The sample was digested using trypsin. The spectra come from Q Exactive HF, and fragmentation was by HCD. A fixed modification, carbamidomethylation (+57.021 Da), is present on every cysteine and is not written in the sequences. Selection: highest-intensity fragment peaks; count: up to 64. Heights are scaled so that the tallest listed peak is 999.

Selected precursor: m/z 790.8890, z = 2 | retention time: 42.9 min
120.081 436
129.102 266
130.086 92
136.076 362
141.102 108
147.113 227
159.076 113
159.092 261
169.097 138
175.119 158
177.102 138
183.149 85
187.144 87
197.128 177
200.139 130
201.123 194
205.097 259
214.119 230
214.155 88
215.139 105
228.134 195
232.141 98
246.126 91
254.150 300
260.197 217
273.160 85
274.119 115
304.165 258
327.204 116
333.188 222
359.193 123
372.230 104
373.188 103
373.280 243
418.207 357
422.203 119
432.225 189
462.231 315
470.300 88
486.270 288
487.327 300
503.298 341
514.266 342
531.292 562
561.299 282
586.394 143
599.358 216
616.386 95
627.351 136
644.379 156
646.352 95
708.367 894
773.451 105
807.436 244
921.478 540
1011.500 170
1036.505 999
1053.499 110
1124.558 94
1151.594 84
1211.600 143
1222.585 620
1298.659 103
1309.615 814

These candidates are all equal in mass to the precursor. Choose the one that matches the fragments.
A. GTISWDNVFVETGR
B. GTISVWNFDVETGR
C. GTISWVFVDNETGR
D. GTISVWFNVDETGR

Answer: A, GTISWDNVFVETGR. Matched b and y ion counts: 13 for A, 9 for B, 9 for C and 8 for D.

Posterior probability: 99%
What each peak is: 120.081 is Imm-F | 159.076 is b_2 | 159.092 is Imm-W | 175.119 is y_1 | 187.144 is internal TI-CO | 197.128 is internal TI-H2O | 201.123 is internal IS | 214.119 is internal NV | 215.139 is internal TI | 232.141 is y_2 | 246.126 is internal SW-CO | 254.150 is b_3-H2O | 274.119 is internal SW | 333.188 is y_3 | 359.193 is b_4 | 462.231 is y_4 | 561.299 is y_5 | 708.367 is y_6 | 807.436 is y_7 | 921.478 is y_8 | 1036.505 is y_9 | 1222.585 is y_10 | 1309.615 is y_11